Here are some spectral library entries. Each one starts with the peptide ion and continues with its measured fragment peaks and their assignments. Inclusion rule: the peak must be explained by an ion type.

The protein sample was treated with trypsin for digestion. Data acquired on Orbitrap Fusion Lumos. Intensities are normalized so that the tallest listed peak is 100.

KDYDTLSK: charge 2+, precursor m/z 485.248
<pre>
m/z 101.107 intensity 7 assignment a1;
m/z 129.102 intensity 100 assignment y1-H2O;
m/z 130.086 intensity 28 assignment y1-NH3;
m/z 136.076 intensity 6 assignment Imm-Y;
m/z 147.113 intensity 35 assignment y1;
m/z 201.123 intensity 5 assignment int LS;
m/z 216.134 intensity 18 assignment a2;
m/z 217.082 intensity 6 assignment int DT;
m/z 226.118 intensity 10 assignment b2-H2O;
m/z 227.102 intensity 13 assignment b2-NH3;
m/z 234.144 intensity 69 assignment y2;
m/z 244.129 intensity 12 assignment b2;
m/z 251.102 intensity 12 assignment int DY-CO;
m/z 279.097 intensity 17 assignment int DY;
m/z 329.218 intensity 17 assignment y3-H2O;
m/z 347.228 intensity 18 assignment y3;
m/z 362.132 intensity 8 assignment int YDT-H2O;
m/z 380.145 intensity 13 assignment int YDT;
m/z 394.124 intensity 13 assignment int DYD;
m/z 407.192 intensity 6 assignment b3;
m/z 448.276 intensity 35 assignment y4;
m/z 495.171 intensity 28 assignment int DYDT;
m/z 505.193 intensity 10 assignment b4-NH3;
m/z 522.219 intensity 15 assignment b4;
m/z 563.307 intensity 16 assignment y5;
m/z 605.256 intensity 9 assignment b5-H2O;
m/z 606.242 intensity 8 assignment b5-NH3;
m/z 623.265 intensity 14 assignment b5;
m/z 708.354 intensity 12 assignment y6-H2O;
m/z 718.341 intensity 5 assignment b6-H2O;
m/z 726.366 intensity 45 assignment y6;
m/z 736.349 intensity 12 assignment b6;
m/z 823.381 intensity 16 assignment b7;
m/z 841.392 intensity 99 assignment y7;
m/z 969.482 intensity 29 assignment precursor
</pre>
Posterior probability: 0.99

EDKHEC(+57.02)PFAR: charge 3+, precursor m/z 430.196
<pre>
m/z 102.055 intensity 22 assignment a1;
m/z 110.071 intensity 27 assignment Imm-H;
m/z 133.043 intensity 18 assignment Imm-C(cam);
m/z 158.092 intensity 7 assignment y1-NH3;
m/z 175.119 intensity 34 assignment y1;
m/z 217.133 intensity 9 assignment int PF-CO;
m/z 227.066 intensity 4 assignment b2-H2O;
m/z 229.130 intensity 6 assignment y2-NH3;
m/z 245.128 intensity 5 assignment int PF;
m/z 245.642 intensity 15 assignment y4(2+);
m/z 246.157 intensity 17 assignment y2;
m/z 246.613 intensity 5 assignment b4-H2O(2+);
m/z 267.107 intensity 6 assignment int HE;
m/z 316.166 intensity 4 assignment int PFA;
m/z 376.197 intensity 6 assignment y3-NH3;
m/z 393.224 intensity 35 assignment y3;
m/z 473.251 intensity 9 assignment y4-NH3;
m/z 490.277 intensity 100 assignment y4;
m/z 492.217 intensity 9 assignment b4-H2O;
m/z 621.261 intensity 21 assignment b5-H2O;
m/z 633.281 intensity 5 assignment y5-NH3;
m/z 650.306 intensity 19 assignment y5;
m/z 779.351 intensity 12 assignment y6;
m/z 781.291 intensity 15 assignment b6-H2O;
m/z 916.408 intensity 15 assignment y7
</pre>
Posterior probability: 0.99

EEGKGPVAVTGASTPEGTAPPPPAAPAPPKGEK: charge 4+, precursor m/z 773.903
<pre>
m/z 129.102 intensity 3 assignment y1-H2O;
m/z 141.102 intensity 3 assignment int AP-CO;
m/z 159.076 intensity 3 assignment int TG;
m/z 169.097 intensity 4 assignment int AP;
m/z 186.124 intensity 3 assignment int GK;
m/z 195.113 intensity 3 assignment int PP;
m/z 199.107 intensity 3 assignment int TP;
m/z 227.102 intensity 6 assignment int PE;
m/z 240.133 intensity 3 assignment int PAA;
m/z 284.124 intensity 6 assignment int PEG;
m/z 323.207 intensity 3 assignment int PPK;
m/z 333.175 intensity 3 assignment y3;
m/z 337.186 intensity 4 assignment int PPAA;
m/z 385.172 intensity 3 assignment int TPEG;
m/z 434.238 intensity 4 assignment int PPPAA;
m/z 456.209 intensity 12 assignment int PEGTA;
m/z 460.258 intensity 5 assignment int PPPPA;
m/z 531.291 intensity 6 assignment int PPPPAA;
m/z 553.259 intensity 11 assignment int PEGTAP;
m/z 558.326 intensity 4 assignment y5;
m/z 655.377 intensity 39 assignment y6;
m/z 679.340 intensity 6 assignment b7-H2O;
m/z 697.351 intensity 3 assignment b7;
m/z 726.414 intensity 3 assignment y7;
m/z 750.376 intensity 11 assignment b8-H2O;
m/z 768.390 intensity 8 assignment b8;
m/z 823.465 intensity 40 assignment y8;
m/z 849.445 intensity 6 assignment b9-H2O;
m/z 867.450 intensity 9 assignment b9;
m/z 894.499 intensity 7 assignment y9;
m/z 950.497 intensity 3 assignment b10-H2O;
m/z 965.537 intensity 3 assignment y10;
m/z 968.500 intensity 4 assignment b10;
m/z 1007.518 intensity 7 assignment b11-H2O;
m/z 1062.591 intensity 26 assignment y11;
m/z 1096.562 intensity 5 assignment b12;
m/z 1159.645 intensity 56 assignment y12;
m/z 1256.696 intensity 46 assignment y13;
m/z 1266.639 intensity 4 assignment b14-H2O;
m/z 1284.642 intensity 3 assignment b14;
m/z 1353.749 intensity 100 assignment y14;
m/z 1424.772 intensity 3 assignment y15;
m/z 1808.952 intensity 22 assignment y19
</pre>
Posterior probability: 0.99

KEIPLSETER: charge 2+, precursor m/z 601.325
<pre>
m/z 102.054 intensity 4 assignment Imm-E;
m/z 157.108 intensity 4 assignment y1-H2O;
m/z 175.118 intensity 7 assignment y1;
m/z 240.134 intensity 15 assignment b2-H2O;
m/z 241.116 intensity 3 assignment b2-NH3;
m/z 258.144 intensity 13 assignment b2;
m/z 282.181 intensity 8 assignment b5-H2O(2+);
m/z 353.217 intensity 10 assignment b3-H2O;
m/z 371.228 intensity 15 assignment b3;
m/z 592.308 intensity 4 assignment precursor-H2O(2+);
m/z 621.285 intensity 5 assignment y5;
m/z 831.418 intensity 100 assignment y7;
m/z 944.495 intensity 23 assignment y8;
m/z 1073.547 intensity 11 assignment y9
</pre>
Posterior probability: 0.99

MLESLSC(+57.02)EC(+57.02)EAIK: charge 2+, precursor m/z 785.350
<pre>
m/z 102.055 intensity 6 assignment Imm-E;
m/z 104.053 intensity 12 assignment Imm-M;
m/z 129.102 intensity 5 assignment y1-H2O;
m/z 130.086 intensity 5 assignment y1-NH3;
m/z 147.113 intensity 11 assignment y1;
m/z 215.139 intensity 4 assignment int LE-CO;
m/z 217.137 intensity 100 assignment a2;
m/z 243.134 intensity 8 assignment int LE;
m/z 245.132 intensity 37 assignment b2;
m/z 260.196 intensity 5 assignment y2;
m/z 290.080 intensity 8 assignment int C(+57.02)E;
m/z 312.155 intensity 12 assignment int LES-H2O;
m/z 330.165 intensity 8 assignment int LES;
m/z 331.234 intensity 9 assignment y3;
m/z 361.116 intensity 11 assignment int C(+57.02)EA;
m/z 374.174 intensity 12 assignment b3;
m/z 377.111 intensity 4 assignment int SC(+57.02)E;
m/z 443.194 intensity 9 assignment b4-H2O;
m/z 450.112 intensity 3 assignment int C(+57.02)EC(+57.02);
m/z 460.277 intensity 7 assignment y4;
m/z 461.208 intensity 6 assignment b4;
m/z 537.144 intensity 3 assignment int SC(+57.02)EC(+57.02);
m/z 620.307 intensity 15 assignment y5;
m/z 749.349 intensity 11 assignment y6;
m/z 909.378 intensity 21 assignment y7;
m/z 978.397 intensity 4 assignment y8-H2O;
m/z 996.411 intensity 60 assignment y8;
m/z 1109.495 intensity 15 assignment y9;
m/z 1196.526 intensity 29 assignment y10;
m/z 1307.561 intensity 6 assignment y11-H2O;
m/z 1325.569 intensity 22 assignment y11
</pre>
Posterior probability: 0.99